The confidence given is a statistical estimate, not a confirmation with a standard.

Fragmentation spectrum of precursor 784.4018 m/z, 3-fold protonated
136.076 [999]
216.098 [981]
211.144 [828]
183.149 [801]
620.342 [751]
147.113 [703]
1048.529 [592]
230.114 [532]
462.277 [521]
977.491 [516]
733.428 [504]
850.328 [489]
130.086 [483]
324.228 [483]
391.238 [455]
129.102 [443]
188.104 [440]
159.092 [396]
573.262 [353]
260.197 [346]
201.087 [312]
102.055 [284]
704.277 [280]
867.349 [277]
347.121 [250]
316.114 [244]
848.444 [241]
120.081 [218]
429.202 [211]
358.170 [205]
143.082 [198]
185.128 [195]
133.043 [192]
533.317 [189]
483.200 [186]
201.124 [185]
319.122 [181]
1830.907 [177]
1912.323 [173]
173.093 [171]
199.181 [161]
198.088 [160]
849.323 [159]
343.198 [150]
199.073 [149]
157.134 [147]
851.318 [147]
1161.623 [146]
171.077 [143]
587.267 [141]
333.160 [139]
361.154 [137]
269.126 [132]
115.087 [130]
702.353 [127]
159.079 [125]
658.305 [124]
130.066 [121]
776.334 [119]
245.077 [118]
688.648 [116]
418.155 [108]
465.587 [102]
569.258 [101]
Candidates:
1) NTAAC(+57.02)WYPLLLAEDISAAMIK: firm
Modifications: carbamidomethylation on C5 | Molecular formula: C106H167N25O31S2 | Calculated mass: 2350.1701 Da | Precursor error: +5.7 ppm | Intensity explained: 84% | Cleavages seen: 15 of 20 | From protein: DegT/DnrJ/EryC1/StrS aminotransferase family protein (HMPREF9195_00277, A0AA87NN55) | Position in protein: 252-272 | Measured neutral mass: 2350.184 Da | Order not shown by the fragments: N1-T2, C5-W6, P8-L10
What each peak is:
m/z 136.076: Imm-Y
m/z 216.098: b2+
m/z 211.144: internal-PL
m/z 183.149: internal-PL-CO
m/z 620.342: y6+
m/z 147.113: y1+
m/z 1048.529: y10+
m/z 230.114: internal-SAA
m/z 462.277: y4+
m/z 977.491: y9+
m/z 733.428: y7+
m/z 850.328: b7-NH3+
m/z 130.086: y1-NH3+
m/z 324.228: internal-PLL
m/z 391.238: y3+
m/z 129.102: y1-H2O+
m/z 188.104: a2+
m/z 159.092: Imm-W
m/z 260.197: y2+
m/z 201.087: internal-AE
m/z 102.055: Imm-E
m/z 704.277: b6+
m/z 867.349: b7+
m/z 347.121: internal-C(+57.02)W
m/z 316.114: internal-AED
m/z 848.444: y8+
m/z 358.170: b4+
m/z 143.082: internal-AA
m/z 185.128: internal-LA
m/z 133.043: Imm-C(cam)
m/z 533.317: y5+
m/z 201.124: internal-IS
m/z 319.122: internal-C(+57.02)W-CO
m/z 173.093: internal-TA
m/z 198.088: b2-H2O+
m/z 849.323: b7-H2O+
m/z 343.198: internal-ISAA
m/z 199.073: b2-NH3+
m/z 157.134: internal-LA-CO
m/z 1161.623: y11+
m/z 361.154: internal-SAAM
m/z 269.126: b3-H2O+
m/z 115.087: internal-AA-CO
m/z 245.077: internal-ED
m/z 418.155: internal-AC(+57.02)W

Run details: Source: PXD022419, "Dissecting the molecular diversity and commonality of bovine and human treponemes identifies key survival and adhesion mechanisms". The sample: material: cell pellet. Protease used: trypsin. The spectra were recorded on Q Exactive.